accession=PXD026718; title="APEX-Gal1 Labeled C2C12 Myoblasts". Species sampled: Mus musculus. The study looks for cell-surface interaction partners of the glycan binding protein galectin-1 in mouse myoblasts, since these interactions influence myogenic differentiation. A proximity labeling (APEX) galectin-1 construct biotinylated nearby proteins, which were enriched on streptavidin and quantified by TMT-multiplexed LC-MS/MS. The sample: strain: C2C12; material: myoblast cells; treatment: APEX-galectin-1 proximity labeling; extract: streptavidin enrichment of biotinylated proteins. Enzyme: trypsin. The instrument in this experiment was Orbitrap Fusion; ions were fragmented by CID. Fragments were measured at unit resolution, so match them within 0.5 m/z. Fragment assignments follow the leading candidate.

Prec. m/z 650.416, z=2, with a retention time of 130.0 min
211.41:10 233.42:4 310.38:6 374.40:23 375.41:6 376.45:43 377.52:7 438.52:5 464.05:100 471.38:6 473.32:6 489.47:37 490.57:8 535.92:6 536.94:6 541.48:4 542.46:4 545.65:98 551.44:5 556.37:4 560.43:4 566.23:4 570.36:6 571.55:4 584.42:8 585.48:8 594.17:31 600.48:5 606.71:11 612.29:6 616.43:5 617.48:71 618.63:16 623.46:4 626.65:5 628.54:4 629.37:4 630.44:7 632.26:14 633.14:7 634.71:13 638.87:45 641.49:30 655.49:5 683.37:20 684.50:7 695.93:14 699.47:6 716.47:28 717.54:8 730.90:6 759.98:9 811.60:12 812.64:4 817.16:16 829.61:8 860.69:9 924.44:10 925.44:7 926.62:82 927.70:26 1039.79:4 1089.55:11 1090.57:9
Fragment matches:
376.45,y1 +K(+229.16)
489.47,y2 +I
617.48,y3 +Q
716.47,y4 +V
829.61,y5 +L
926.62,y6 +P
464.05,y6++
1089.55,y7 +Y
545.65,y7++
594.17,y8++ +P
211.41,b2 +LP
374.40,b3 +Y
584.42,b5 +PL
683.37,b6 +V
811.60,b7 +Q
924.44,b8 +I
600.48,y3-NH3
699.47,y4-NH3
556.37,a5
655.49,a6
641.49,parent-H2O++
375.41,b3 13C
377.52,y1 13C
490.57,y2 13C
618.63,y3 13C
684.50,b6 13C
717.54,y4 13C
925.44,b8 13C
927.70,y6 13C
1090.57,y7 13C
Sequence: LPYPLVQIK(+229.16) - 0.99
PTMs: a TMT 6/10/11-plex tag on K9
Elemental formula: C61[13C]4H107N12[15N]O14
Calculated monoisotopic mass: 1298.8165 Da
From protein: Cadherin-15 (Cdh15, P33146)
Protein positions: 60-68
Organism: Mus musculus
Residues the ladder does not order: none